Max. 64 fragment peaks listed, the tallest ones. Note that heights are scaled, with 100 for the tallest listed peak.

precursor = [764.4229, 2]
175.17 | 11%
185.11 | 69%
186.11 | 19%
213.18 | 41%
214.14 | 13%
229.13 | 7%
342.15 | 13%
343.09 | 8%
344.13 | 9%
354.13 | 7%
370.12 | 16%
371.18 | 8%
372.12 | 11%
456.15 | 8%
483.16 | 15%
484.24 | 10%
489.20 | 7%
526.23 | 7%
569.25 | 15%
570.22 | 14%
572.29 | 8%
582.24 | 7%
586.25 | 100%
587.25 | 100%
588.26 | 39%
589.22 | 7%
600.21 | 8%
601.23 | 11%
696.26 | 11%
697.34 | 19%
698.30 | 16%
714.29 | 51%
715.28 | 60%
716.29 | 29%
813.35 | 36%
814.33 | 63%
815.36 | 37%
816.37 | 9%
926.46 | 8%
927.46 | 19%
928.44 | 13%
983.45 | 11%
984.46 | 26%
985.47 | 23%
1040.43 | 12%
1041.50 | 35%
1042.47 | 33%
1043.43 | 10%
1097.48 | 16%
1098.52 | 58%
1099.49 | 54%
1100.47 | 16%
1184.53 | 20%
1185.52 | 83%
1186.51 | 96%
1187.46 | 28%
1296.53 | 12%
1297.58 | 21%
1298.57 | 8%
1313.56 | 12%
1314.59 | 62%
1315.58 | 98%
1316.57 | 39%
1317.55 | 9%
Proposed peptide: LVSATNNDIIGLQK[Acetyl]
Estimated probability: 98%
Modifications: acetylation on K14
Chemical formula: C66H114N18O23
Error: +0.5 ppm
Intensity explained: 30%
Bond coverage: 6 of 13
Observed mass: 1526.831 Da
Residues whose order the peaks leave open: L1-V2, S3-A4, T5-N6, N7-I9, L12-K14
Fragment assignments: [(600.21, "y5"), (1315.58, "y12"), (213.18, "b2"), (371.18, "b4"), (586.25, "b6"), (928.44, "b9"), (1041.50, "b10"), (1098.52, "b11"), (582.24, "y5-H2O"), (1297.58, "y12-H2O"), (354.13, "b4-NH3"), (569.25, "b6-NH3"), (185.11, "a2"), (1316.57, "y12 isotope")]

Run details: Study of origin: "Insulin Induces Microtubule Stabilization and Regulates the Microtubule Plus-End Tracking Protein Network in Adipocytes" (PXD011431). Species in the dataset: Rattus norvegicus and Mus musculus. Expect fragment mass errors of up to 0.5 m/z.